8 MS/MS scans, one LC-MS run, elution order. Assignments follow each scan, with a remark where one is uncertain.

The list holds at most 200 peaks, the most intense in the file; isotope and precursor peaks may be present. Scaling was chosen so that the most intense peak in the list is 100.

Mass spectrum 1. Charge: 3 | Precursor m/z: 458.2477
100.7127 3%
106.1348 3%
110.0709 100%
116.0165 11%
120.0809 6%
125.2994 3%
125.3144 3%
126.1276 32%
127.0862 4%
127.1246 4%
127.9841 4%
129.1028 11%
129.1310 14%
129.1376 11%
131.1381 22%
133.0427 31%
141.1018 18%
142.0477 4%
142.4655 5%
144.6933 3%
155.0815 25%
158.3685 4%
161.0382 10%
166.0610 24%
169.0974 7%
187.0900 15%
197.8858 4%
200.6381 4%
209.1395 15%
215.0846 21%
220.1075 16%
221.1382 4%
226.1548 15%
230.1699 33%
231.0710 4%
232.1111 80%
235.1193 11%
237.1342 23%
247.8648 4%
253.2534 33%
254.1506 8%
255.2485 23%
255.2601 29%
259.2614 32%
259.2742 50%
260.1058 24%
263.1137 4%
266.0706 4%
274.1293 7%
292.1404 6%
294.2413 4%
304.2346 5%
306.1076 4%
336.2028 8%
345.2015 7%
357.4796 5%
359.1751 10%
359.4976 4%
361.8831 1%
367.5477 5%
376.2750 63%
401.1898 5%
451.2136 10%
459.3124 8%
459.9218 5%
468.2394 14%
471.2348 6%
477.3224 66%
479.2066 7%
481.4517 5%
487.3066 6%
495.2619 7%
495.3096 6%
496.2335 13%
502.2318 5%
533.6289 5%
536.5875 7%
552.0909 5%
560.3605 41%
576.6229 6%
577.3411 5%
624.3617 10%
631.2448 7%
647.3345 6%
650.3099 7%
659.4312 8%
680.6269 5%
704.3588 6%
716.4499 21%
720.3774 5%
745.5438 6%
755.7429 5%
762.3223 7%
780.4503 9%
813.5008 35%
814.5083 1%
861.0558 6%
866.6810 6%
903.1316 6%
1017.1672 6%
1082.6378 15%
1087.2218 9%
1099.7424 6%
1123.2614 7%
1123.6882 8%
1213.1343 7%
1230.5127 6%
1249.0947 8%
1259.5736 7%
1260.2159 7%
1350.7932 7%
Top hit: C(+57.02)VVHPGVM(+15.99)TK(+229.16) - near certain, 99%
PTMs: carbamidomethylation on C1, oxidation on M8 and a TMT 6/10/11-plex tag on K10 | Molecular formula: C56[13C]4H102N15[15N]O16S2 | Mass error: +0.5 ppm | Share of listed intensity explained: 48% | Cleavages seen: 8 of 9 | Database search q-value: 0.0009 | Protein match: Retinol-binding protein 4 (MGAL_10B023796, A0A8B6BQI5) | Taxon: Mytilus galloprovincialis | Order not fixed by the main ion series: C1-V2
Ion assignments: 376.2750: y1; 477.3224: y2; 624.3617: y3; 780.4503: y5; 260.1058: b2; 359.1751: b3; 496.2335: b4; 650.3099: b6; 459.3124: y2-H2O; 560.3605: y3-CH4SO; 659.4312: y4-CH4SO; 716.4499: y5-CH4SO; 813.5008: y6-CH4SO; 133.0427: a1; 232.1111: a2; 468.2394: a4; 254.1506: int(PGV); 292.1404: int(HPG); 336.2028: int(VVH); 502.2318: int(PGVM(+15.99)T); 110.0709: imm(H); 230.1699: tag ion; 126.1276: reporter ion; 127.1246: reporter ion; 129.1310: reporter ion; 129.1376: reporter ion; 131.1381: reporter ion; 814.5083: y6-CH4SO M+1

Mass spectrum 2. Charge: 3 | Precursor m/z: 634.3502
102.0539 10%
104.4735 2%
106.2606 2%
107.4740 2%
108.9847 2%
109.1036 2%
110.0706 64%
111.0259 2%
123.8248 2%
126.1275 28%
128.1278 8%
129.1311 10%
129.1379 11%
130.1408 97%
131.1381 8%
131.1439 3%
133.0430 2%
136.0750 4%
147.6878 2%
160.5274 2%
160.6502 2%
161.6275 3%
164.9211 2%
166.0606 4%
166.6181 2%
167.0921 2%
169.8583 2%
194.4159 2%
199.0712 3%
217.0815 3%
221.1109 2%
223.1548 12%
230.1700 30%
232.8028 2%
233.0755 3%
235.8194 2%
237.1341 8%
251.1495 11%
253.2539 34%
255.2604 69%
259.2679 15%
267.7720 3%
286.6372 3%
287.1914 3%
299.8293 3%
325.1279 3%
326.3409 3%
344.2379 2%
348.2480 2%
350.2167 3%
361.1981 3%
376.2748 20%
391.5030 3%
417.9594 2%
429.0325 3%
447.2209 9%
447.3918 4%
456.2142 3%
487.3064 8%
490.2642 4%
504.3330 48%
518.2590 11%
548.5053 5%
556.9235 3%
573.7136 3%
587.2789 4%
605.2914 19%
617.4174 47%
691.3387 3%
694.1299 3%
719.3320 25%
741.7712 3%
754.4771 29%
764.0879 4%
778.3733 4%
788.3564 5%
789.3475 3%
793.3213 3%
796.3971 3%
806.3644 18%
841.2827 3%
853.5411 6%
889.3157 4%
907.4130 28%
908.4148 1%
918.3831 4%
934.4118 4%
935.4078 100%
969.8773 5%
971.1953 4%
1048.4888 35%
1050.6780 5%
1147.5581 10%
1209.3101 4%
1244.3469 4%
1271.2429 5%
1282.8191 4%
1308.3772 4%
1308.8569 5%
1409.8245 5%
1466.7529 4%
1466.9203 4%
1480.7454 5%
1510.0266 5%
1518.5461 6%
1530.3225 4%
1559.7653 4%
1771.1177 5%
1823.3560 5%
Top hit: (+229.16)-GC(+57.02)ASNSEIVHLQK(+229.16) - near certain, 99%
PTMs: a TMT 6/10/11-plex tag on the N-terminus, carbamidomethylation on C2 and a TMT 6/10/11-plex tag on K13 | Molecular formula: C75[13C]8H139N21[15N]2O25S | Mass error: +2.4 ppm | Share of listed intensity explained: 69% | Cleavages seen: 12 of 12 | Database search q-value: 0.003 | Cleavage: one end was not made by the enzyme | Order not fixed by the main ion series: none
Ion assignments: 376.2748: y1; 504.3330: y2; 617.4174: y3; 754.4771: y4; 853.5411: y5; 287.1914: b1; 447.2209: b2; 518.2590: b3; 605.2914: b4; 719.3320: b5; 806.3644: b6; 935.4078: b7; 1048.4888: b8; 1147.5581: b9; 487.3064: y2-NH3; 587.2789: b4-H2O; 788.3564: b6-H2O; 918.3831: b7-NH3; 490.2642: a3; 691.3387: a5; 778.3733: a6; 907.4130: a7; 199.0712: int(SE-H2O); 217.0815: int(SE); 223.1548: int(HL-CO); 237.1341: int(VH); 251.1495: int(HL); 350.2167: int(IVH); 102.0539: imm(E); 110.0706: imm(H); 133.0430: imm(C(cam)); 230.1700: tag ion; 126.1275: reporter ion; 128.1278: reporter ion; 129.1311: reporter ion; 129.1379: reporter ion; 130.1408: reporter ion; 131.1381: reporter ion; 131.1439: reporter ion; 908.4148: a7 M+1

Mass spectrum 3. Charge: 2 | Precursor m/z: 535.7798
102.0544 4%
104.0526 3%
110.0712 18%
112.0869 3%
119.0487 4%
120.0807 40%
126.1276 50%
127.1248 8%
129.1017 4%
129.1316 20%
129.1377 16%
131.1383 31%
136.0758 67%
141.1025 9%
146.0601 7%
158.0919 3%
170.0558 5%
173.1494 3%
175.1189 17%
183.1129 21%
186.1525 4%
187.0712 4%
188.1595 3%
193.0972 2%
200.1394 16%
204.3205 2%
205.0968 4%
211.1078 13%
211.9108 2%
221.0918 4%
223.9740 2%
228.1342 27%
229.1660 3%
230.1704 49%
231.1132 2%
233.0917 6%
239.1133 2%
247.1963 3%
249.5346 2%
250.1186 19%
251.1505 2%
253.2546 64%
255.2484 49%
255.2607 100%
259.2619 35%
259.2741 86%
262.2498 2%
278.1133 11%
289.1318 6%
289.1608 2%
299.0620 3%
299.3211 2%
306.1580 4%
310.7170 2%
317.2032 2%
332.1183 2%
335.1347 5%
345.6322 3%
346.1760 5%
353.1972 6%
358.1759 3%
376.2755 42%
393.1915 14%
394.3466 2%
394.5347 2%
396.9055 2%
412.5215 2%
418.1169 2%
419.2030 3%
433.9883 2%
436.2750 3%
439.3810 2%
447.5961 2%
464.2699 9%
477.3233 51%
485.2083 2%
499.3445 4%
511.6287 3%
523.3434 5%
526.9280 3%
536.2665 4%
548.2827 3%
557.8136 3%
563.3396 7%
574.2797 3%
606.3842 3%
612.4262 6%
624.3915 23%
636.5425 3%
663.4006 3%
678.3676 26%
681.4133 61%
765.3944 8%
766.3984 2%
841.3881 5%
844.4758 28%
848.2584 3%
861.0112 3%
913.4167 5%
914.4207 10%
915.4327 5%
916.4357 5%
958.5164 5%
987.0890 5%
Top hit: (+229.16)-SFVDSMR - toss-up, 60%
Ion assignments: 175.1189: y1; 306.1580: y2; 393.1915: y3; 317.2032: b1; 464.2699: b2; 563.3396: b3; 678.3676: b4; 765.3944: b5; 158.0919: y1-NH3; 289.1318: y2-NH3; 436.2750: a2; 104.0526: imm(M); 112.0869: imm(R-NH3); 120.0807: imm(F); 230.1704: tag ion; 126.1276: reporter ion; 127.1248: reporter ion; 129.1316: reporter ion; 129.1377: reporter ion; 131.1383: reporter ion; 766.3984: b5 M+1

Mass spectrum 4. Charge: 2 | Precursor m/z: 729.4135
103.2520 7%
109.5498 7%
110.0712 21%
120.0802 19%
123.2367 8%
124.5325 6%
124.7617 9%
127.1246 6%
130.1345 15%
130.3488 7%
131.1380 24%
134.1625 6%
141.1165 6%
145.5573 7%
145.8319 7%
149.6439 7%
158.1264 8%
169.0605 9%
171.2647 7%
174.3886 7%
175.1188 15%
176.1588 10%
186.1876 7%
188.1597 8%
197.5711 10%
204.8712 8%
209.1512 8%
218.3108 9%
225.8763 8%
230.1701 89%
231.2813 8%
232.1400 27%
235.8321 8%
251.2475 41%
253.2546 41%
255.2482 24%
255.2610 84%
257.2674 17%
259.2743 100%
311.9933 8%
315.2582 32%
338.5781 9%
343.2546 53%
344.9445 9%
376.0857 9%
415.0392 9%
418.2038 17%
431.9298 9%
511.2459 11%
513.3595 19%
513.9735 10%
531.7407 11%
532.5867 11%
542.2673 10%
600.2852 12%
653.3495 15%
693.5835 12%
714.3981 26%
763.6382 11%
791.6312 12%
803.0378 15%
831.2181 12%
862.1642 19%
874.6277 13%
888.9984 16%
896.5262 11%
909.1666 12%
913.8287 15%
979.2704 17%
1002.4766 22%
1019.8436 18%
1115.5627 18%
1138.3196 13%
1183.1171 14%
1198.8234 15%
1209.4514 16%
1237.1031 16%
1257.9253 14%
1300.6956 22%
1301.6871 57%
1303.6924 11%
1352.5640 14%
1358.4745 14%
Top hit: (+229.16)-LIGPLSTEGEGR - likely, 80%
Ion assignments: 175.1188: y1; 232.1400: y2; 418.2038: y4; 1002.4766: y10; 1115.5627: y11; 343.2546: b1; 513.3595: b3; 315.2582: a1; 230.1701: tag ion; 127.1246: reporter ion; 130.1345: reporter ion; 131.1380: reporter ion

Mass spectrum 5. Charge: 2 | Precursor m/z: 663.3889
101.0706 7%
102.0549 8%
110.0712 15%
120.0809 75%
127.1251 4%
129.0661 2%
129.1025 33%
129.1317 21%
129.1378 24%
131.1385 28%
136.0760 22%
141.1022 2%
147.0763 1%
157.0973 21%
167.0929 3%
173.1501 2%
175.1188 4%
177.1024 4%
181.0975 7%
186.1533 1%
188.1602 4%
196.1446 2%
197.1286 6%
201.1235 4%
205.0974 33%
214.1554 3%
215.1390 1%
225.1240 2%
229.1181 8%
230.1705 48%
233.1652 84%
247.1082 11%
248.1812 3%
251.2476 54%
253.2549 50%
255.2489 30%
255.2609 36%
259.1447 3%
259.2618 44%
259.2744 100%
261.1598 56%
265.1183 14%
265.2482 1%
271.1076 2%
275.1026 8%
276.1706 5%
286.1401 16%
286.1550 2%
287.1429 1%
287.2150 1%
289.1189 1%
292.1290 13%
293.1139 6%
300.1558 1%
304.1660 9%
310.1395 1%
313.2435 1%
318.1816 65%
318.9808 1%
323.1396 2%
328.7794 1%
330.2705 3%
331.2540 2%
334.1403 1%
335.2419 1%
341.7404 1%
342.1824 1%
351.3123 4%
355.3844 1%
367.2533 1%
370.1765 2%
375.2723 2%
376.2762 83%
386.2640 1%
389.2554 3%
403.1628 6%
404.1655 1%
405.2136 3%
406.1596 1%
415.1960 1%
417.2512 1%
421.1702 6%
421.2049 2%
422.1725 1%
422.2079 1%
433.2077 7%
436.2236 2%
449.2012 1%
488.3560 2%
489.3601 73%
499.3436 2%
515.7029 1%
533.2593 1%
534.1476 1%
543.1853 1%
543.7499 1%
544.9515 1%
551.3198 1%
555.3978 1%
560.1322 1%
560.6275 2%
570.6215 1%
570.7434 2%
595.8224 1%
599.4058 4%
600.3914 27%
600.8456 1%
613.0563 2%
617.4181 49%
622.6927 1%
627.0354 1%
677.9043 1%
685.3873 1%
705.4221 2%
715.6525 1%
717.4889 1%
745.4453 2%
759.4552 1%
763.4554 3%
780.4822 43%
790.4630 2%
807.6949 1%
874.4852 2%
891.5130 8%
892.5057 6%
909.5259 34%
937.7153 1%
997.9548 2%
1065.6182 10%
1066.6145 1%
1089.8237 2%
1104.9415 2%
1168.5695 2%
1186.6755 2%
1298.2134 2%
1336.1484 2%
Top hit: IFGVEYQIK(+229.16) - near certain, 99%
PTMs: a TMT 6/10/11-plex tag on K9 | Molecular formula: C61[13C]4H101N12[15N]O16 | Mass error: +2.9 ppm | Share of listed intensity explained: 66% | Cleavages seen: 7 of 8 | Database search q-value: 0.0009 | Order not fixed by the main ion series: I1-F2
Ion assignments: 376.2762: y1; 489.3601: y2; 617.4181: y3; 780.4822: y4; 909.5259: y5; 1065.6182: y7; 261.1598: b2; 318.1816: b3; 417.2512: b4; 599.4058: y3-H2O; 600.3914: y3-NH3; 763.4554: y4-NH3; 891.5130: y5-H2O; 233.1652: a2; 389.2554: a4; 129.1025: int(GV-CO); 157.0973: int(GV); 177.1024: int(FG-CO); 201.1235: int(VE-CO); 205.0974: int(FG); 229.1181: int(VE); 265.1183: int(EY-CO); 275.1026: int(EY-H2O); 286.1401: int(GVE); 292.1290: int(YQ); 293.1139: int(EY); 304.1660: int(FGV); 403.1628: int(EYQ-H2O); 405.2136: int(YQI); 421.1702: int(EYQ); 433.2077: int(FGVE); 449.2012: int(GVEY); 101.0706: imm(Q); 102.0549: imm(E); 120.0809: imm(F); 136.0760: imm(Y); 230.1705: tag ion; 127.1251: reporter ion; 129.1317: reporter ion; 129.1378: reporter ion; 131.1385: reporter ion; 287.1429: int(GVE) M+1; 404.1655: int(EYQ-H2O) M+1; 422.1725: int(EYQ) M+1; 1066.6145: y7 M+1

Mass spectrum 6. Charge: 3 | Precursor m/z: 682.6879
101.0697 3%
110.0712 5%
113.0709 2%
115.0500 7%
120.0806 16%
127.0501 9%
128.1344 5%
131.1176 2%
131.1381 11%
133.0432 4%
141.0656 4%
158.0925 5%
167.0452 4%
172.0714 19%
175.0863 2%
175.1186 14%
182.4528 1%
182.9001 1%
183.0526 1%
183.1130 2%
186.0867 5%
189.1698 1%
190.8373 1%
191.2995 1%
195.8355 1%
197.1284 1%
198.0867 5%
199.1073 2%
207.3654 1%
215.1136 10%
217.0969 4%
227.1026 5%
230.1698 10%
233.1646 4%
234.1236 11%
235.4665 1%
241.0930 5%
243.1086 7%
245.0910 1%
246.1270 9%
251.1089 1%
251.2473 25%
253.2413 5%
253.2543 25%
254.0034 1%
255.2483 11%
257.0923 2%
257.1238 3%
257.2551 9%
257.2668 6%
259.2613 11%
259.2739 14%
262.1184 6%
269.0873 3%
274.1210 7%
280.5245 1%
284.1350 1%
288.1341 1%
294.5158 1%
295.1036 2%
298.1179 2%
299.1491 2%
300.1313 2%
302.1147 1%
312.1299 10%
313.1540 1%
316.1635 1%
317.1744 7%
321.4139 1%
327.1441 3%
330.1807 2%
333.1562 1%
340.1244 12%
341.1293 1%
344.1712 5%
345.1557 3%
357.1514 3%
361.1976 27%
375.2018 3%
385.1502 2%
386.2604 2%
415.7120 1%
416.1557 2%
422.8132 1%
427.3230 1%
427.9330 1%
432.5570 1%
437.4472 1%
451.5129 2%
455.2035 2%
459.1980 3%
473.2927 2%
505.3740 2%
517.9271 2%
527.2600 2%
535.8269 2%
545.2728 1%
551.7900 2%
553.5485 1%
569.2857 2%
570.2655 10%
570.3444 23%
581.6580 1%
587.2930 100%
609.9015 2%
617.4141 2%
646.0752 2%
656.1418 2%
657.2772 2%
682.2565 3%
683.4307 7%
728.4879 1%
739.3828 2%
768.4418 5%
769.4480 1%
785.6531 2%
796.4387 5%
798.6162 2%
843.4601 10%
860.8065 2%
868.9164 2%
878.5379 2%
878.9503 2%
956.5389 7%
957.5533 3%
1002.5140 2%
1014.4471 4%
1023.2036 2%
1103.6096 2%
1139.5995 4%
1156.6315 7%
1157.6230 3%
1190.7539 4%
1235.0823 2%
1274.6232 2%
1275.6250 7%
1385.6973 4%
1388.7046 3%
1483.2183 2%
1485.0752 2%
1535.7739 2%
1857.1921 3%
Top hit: GGGANFLC(+57.02)LPK(+229.16)DPEWR - near certain, 99%
PTMs: carbamidomethylation on C8 and a TMT 6/10/11-plex tag on K11 | Molecular formula: C89[13C]4H141N24[15N]O25S | Mass error: +3.1 ppm | Share of listed intensity explained: 45% | Cleavages seen: 8 of 15 | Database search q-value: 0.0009 | Order not fixed by the main ion series: F6-L9, P10-D12, P13-E14
Ion assignments: 175.1186: y1; 361.1976: y2; 587.2930: y4; 1156.6315: y7; 115.0500: b2; 172.0714: b3; 243.1086: b4; 357.1514: b5; 158.0925: y1-NH3; 344.1712: y2-NH3; 569.2857: y4-H2O; 570.2655: y4-NH3; 1139.5995: y7-NH3; 340.1244: b5-NH3; 215.1136: a4; 186.0867: int(GGA); 300.1313: int(GGAN); 333.1562: int(ANF); 375.2018: int(NFL); 570.3444: int(PK(+229.16)D); 683.4307: int(LPK(+229.16)D); 796.4387: int(PK(+229.16)DPE); 120.0806: imm(F); 133.0432: imm(C(cam)); 230.1698: tag ion; 128.1344: reporter ion; 131.1381: reporter ion; 341.1293: b5-NH3 M+1

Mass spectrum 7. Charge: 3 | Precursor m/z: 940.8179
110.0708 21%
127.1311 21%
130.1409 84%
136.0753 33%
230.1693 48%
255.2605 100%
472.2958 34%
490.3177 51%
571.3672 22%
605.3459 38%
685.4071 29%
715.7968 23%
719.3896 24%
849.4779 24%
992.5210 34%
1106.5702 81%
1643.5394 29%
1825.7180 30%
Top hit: (+229.16)-LEVGGYSGNLGNSYGLQYNN(+0.98)GGK(+229.16) - very likely, 90%
PTMs: a TMT 6/10/11-plex tag on the N-terminus, deamidation on N20 and a TMT 6/10/11-plex tag on K23 | Molecular formula: C118[13C]8H192N30[15N]2O41 | Mass error: +6.6 ppm | Share of listed intensity explained: 69% | Cleavages seen: 8 of 22 | Protein match: Fibrinogen C-terminal domain-containing protein (MGAL_10B084262, A0A8B6H5Z5) | Taxon: Mytilus galloprovincialis | Order not fixed by the main ion series: L1-E2, Y6-G8, L10-Y18, G21-K23
Ion assignments: 490.3177: y3; 605.3459: y4; 719.3896: y5; 472.2958: b2; 571.3672: b3; 685.4071: b5; 992.5210: b8; 1106.5702: b9; 136.0753: imm(Y); 230.1693: tag ion; 127.1311: reporter ion; 130.1409: reporter ion

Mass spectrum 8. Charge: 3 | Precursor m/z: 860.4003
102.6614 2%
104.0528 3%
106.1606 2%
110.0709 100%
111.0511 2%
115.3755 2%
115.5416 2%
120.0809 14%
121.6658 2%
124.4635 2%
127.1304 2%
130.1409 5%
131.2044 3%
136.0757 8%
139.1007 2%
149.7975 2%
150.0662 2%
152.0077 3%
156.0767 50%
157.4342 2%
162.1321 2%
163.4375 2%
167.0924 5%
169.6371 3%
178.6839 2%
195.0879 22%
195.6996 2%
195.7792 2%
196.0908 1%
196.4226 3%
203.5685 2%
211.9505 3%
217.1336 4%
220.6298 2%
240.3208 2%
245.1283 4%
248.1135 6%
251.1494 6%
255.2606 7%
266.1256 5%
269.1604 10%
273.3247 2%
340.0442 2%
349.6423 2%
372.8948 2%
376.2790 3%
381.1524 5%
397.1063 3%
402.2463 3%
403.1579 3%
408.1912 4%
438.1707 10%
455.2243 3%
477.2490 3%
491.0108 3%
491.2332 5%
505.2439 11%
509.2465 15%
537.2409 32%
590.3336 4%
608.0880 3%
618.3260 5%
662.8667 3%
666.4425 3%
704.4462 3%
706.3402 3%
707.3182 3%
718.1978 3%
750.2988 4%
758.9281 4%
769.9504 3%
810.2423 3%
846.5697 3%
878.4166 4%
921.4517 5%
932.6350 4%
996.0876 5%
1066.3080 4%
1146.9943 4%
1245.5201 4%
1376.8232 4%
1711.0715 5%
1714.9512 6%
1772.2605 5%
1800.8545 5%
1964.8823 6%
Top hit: HGADGVPPFYIHTM(+15.99)STFTGFMLH - likely, 65%; or HGADGVPPFYIHTMSTFTGFM(+15.99)LH - long shot, 5%
Ion assignments, taking the likeliest candidate: 156.0767: y1; 269.1604: y2; 195.0879: b2; 266.1256: b3; 381.1524: b4; 438.1707: b5; 537.2409: b6; 878.4166: b9; 251.1494: y2-H2O; 248.1135: b3-H2O; 167.0924: a2; 509.2465: a6; 217.1336: int(PF-CO); 245.1283: int(PF); 408.1912: int(PFY); 505.2439: int(PPFY); 618.3260: int(PPFYI); 104.0528: imm(M); 110.0709: imm(H); 120.0809: imm(F); 136.0757: imm(Y); 127.1304: reporter ion; 130.1409: reporter ion; 196.0908: b2 M+1

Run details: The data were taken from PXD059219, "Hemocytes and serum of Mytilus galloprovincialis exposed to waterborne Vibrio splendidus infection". Biological source: Mytilus galloprovincialis. Hemolymph pools centrifuged into hemocytes and serum; urea/thiourea/CHAPS lysis, acetone precipitation, TCEP/IAA, trypsin digestion; TMT-10plex labelling (5 control, 5 infected), high-pH reversed-phase fractionation into 8 fractions; nanoLC-MS/MS on LTQ-Orbitrap Elite. Digestion enzyme: trypsin. Mass spectrometer: LTQ Orbitrap Elite.